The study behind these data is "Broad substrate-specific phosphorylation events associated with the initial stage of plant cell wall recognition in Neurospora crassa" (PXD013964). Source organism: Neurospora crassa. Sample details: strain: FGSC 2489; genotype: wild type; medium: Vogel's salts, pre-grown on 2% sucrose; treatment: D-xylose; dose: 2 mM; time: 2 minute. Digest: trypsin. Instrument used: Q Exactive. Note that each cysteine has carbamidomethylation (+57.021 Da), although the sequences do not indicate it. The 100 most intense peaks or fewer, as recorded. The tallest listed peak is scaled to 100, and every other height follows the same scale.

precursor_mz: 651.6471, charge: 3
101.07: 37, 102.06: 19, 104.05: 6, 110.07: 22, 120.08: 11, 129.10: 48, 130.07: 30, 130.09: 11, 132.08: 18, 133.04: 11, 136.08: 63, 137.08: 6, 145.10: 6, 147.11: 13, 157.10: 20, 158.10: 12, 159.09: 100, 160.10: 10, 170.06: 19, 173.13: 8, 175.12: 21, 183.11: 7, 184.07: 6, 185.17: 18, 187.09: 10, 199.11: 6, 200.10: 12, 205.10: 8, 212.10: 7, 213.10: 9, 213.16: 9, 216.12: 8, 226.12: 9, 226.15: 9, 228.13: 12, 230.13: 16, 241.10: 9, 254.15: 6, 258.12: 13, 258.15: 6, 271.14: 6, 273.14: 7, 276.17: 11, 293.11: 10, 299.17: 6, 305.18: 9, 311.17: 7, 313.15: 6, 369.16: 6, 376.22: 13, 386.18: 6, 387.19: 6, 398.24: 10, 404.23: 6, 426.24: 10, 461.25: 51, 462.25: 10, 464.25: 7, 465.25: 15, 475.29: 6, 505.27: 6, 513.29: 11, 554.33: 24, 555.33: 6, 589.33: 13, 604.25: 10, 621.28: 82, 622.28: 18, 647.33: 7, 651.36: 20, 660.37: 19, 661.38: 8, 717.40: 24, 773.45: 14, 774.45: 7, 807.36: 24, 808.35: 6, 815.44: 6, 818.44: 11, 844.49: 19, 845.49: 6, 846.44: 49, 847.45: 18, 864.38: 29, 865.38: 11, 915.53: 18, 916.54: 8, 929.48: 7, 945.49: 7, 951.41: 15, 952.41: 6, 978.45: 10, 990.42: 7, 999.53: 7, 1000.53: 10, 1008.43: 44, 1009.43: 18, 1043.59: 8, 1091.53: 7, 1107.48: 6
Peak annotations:
y1	175.12
y2	276.17
y3	404.23
y4	461.25
y5	621.28
y6	807.36
y7	864.38
y8	951.41
y9	1008.43
b2	226.15
b6	554.33
b7	717.40
b8	846.44
y5-NH3	604.25
y9-H2O	990.42
b9-H2O++	464.25
a8	818.44
int(VG-CO)	129.10
int(VG)	157.10
int(PT)	199.11
int(GGL)	228.13
int(YE)	293.11
int(PTGG)	313.15
int(LYEV)	505.27
Imm-Q	101.07
Imm-E	102.06
Imm-C(cam)	133.04
Imm-Y	136.08
Imm-W	159.09
Imm-Y iso1	137.08
Imm-W iso1	160.10
y4 iso1	462.25
b6 iso1	555.33
y5 iso1	622.28
b8 iso1	847.45
y7 iso1	865.38
y8 iso1	952.41
y9 iso1	1009.43
Call: KPTGGLYEVGSGWCGQTR
Reliability: 99%
Mods: only the fixed ones
Monoisotopic mass: 1951.9210 Da
Matched intensity: 57%
Cleavages seen: 13 of 17
Source protein: Peroxisomal hydratase-dehydrogenase-epimerase (fox-2, Q01373)
Protein positions: 527-544
Observed mass: 1951.919 Da